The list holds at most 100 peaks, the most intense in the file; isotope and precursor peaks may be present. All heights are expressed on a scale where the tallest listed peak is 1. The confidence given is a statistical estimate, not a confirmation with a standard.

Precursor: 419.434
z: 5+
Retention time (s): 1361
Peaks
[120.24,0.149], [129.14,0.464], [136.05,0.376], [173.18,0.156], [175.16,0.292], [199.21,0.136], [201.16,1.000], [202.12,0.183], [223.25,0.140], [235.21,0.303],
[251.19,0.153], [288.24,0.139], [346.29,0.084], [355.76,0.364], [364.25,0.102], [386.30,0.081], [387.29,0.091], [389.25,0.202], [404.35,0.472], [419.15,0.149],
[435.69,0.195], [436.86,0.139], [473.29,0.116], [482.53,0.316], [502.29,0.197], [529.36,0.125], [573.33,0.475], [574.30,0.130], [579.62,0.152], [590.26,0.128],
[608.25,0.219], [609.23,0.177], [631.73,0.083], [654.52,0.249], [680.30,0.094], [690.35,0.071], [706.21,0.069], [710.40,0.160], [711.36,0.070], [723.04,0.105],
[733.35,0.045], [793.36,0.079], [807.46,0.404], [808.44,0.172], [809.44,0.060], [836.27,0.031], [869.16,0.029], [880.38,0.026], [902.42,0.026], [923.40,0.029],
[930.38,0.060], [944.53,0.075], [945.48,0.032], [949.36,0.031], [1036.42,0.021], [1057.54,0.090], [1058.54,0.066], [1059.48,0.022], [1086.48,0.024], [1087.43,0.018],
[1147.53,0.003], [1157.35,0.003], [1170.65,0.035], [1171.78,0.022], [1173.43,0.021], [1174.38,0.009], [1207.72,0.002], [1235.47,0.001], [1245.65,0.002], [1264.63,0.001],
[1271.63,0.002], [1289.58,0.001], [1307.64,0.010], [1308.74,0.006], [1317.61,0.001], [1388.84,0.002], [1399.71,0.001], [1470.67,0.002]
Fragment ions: 136.05 = immonium Y, 173.18 = a2, 175.16 = y1, 201.16 = b2, 346.29 = b9(3+), 355.76 = y6(2+), 389.25 = y3, 404.35 = y7(2+), 482.53 = y12(3+), 502.29 = y4, 529.36 = y9(2+), 573.33 = y5, 574.30 = y5 isotope, 579.62 = y14(3+), 631.73 = y16(3+), 654.52 = y11(2+), 710.40 = y6, 711.36 = y6 isotope, 723.04 = y12(2+), 807.46 = y7, 808.44 = y7 isotope, 869.16 = y14(2+), 923.40 = b8, 944.53 = y8, 945.48 = y8 isotope, 1036.42 = b9, 1057.54 = y9, 1058.54 = y9 isotope, 1170.65 = y10, 1171.78 = y10 isotope
Proposed peptide: LSGVYEHHILHPHALLTR
Confidence: high
Alternative assignments: none
Formula: C96H149N29O24; Neutral mass: 2092.134 Da

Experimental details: Protein cleavage by trypsin. MS instrument: Orbitrap Fusion | fragmentation: HCD. Fragment masses are of low resolution, good to about 0.5 m/z.